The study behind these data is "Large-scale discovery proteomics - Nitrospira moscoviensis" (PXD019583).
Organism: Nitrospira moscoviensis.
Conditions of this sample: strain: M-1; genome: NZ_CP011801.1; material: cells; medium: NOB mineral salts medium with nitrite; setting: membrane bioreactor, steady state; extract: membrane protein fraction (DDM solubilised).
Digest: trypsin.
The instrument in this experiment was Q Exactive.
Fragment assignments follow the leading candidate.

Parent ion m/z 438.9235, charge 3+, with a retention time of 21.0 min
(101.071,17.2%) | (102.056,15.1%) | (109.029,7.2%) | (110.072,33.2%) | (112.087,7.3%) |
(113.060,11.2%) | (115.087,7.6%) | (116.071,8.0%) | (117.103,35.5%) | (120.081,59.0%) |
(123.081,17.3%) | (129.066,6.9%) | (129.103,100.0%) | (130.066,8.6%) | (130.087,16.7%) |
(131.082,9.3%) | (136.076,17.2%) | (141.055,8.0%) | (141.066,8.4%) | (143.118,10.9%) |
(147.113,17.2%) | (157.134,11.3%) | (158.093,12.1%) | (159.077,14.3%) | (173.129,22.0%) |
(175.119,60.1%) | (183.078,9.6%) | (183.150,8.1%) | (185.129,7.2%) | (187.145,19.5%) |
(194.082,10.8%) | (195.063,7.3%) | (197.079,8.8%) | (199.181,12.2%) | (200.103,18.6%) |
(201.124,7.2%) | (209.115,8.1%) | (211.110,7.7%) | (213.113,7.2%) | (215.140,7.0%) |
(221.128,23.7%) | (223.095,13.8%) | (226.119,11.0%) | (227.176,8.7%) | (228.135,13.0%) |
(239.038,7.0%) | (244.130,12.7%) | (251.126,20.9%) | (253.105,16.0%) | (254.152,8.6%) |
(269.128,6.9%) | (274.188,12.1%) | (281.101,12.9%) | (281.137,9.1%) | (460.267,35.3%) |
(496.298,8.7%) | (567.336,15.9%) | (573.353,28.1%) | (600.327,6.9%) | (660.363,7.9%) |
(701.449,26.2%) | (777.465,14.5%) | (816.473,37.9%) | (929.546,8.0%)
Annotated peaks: y(1) (175.12) | y(2) (274.19) | y(3) (460.27) | y(4) (573.35) | y(5) (701.45) | y(6) (816.47) | b(2) (228.14) | y(1)-NH3 (158.09) | b(2)-NH3 (211.11) | imm Q (101.07) | imm R-NH3 (112.09)
Top candidate: VQGTIDKLWVR [secure]
Mods: none
Error: +2.4 ppm
Share of listed intensity explained: 25%
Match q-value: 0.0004
Protein: RND-type efflux transporter, membrane-fusion protein (NITMOv2_3977, A0A0K2GHE9)
Location: 79-89
Protein's organism: Nitrospira moscoviensis
Stretches of unproven order: V1-Q2, G3-I5